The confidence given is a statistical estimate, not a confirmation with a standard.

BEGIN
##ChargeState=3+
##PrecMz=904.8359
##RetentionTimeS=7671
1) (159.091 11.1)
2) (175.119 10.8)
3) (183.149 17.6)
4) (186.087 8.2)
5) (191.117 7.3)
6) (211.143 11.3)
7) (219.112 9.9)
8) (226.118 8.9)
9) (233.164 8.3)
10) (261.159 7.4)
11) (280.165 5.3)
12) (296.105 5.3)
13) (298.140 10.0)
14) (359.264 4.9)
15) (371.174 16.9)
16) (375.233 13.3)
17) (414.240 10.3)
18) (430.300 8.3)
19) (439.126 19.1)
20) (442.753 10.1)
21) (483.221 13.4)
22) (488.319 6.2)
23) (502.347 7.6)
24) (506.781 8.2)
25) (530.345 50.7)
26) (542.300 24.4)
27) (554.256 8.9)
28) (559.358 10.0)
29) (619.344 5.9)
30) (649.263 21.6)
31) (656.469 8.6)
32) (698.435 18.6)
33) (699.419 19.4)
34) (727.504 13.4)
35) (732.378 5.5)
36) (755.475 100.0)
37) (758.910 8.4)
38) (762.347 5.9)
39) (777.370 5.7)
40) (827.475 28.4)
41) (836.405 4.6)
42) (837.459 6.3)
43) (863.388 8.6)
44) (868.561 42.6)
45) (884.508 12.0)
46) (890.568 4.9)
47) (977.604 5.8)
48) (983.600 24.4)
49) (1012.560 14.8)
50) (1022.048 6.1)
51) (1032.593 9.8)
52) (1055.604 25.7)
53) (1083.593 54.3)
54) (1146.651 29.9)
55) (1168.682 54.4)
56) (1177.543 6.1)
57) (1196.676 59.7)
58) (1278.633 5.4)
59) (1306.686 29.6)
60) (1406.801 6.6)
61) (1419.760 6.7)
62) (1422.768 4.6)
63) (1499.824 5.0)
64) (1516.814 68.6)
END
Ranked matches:
1. RFLLPAEGQALPLC(cam)YDIPVALSLR	almost certain, 99%
Molecular formula: C125H202N32O33S | Share of listed intensity explained: 79% | Bonds covered: 16 of 23 | Residues the ladder does not order: R1-L4, P5-A6, Y15-D16, P18-V19, S22-L23
Labelled peaks: 175.12 (y1), 183.15 (internal LP-CO), 186.09 (internal GQ), 211.14 (internal LP), 233.16 (internal FL-CO), 261.16 (internal FL), 298.14 (internal PAE), 371.17 (internal PLC(cam)), 375.23 (y3), 414.24 (b7++), 439.13 (internal C(cam)YD), 442.75 (b8++), 483.22 (internal PAEGQ), 488.32 (y4), 502.35 (a4), 506.78 (b9++), 530.35 (b4), 542.30 (b10++), 554.26 (internal PAEGQA), 559.36 (y5), 649.26 (internal PLC(cam)YD), 698.44 (b6), 755.48 (y7), 758.91 (y13++), 762.35 (internal PLC(cam)YDI), 827.48 (b7), 868.56 (y8), 1012.56 (b9), 1055.60 (a10), 1083.59 (b10), 1146.65 (y10), 1168.68 (a11), 1196.68 (b11), 1306.69 (y11), 1406.80 (b13), 1419.76 (y12), 1516.81 (y13)

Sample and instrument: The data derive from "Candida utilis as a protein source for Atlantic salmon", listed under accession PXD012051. Origin (species): Salmo salar. Sample details: material: blood plasma. Digestion: trypsin. MS instrument: Q Exactive.